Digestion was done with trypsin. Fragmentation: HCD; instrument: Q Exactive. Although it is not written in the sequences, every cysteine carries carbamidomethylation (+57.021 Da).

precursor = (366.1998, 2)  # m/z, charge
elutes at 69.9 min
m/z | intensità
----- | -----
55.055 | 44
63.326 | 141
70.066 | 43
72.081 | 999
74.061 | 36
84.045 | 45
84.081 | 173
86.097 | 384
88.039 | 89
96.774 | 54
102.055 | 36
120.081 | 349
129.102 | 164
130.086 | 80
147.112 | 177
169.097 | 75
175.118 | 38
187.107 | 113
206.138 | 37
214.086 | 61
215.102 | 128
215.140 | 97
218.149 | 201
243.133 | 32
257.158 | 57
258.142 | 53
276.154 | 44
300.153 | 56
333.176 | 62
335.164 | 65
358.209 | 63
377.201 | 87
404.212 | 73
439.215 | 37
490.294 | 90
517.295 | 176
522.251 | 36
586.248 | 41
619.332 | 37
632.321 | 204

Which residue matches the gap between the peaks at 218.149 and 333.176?
The spacing of 115.027 matches aspartate (D), whose residue mass is 115.027.

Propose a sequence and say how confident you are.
{"VDLADAK": "firm, 99%"}

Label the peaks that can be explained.
72.081 immonium V; 84.081 immonium K-NH3; 86.097 immonium L/I; 88.039 immonium D; 129.102 y1-H2O; 130.086 y1-NH3; 147.112 y1; 187.107 a2; 215.102 b2; 218.149 y2; 300.153 internal-DLA; 333.176 y3; 404.212 y4; 517.295 y5; 632.321 y6

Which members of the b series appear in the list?
b2.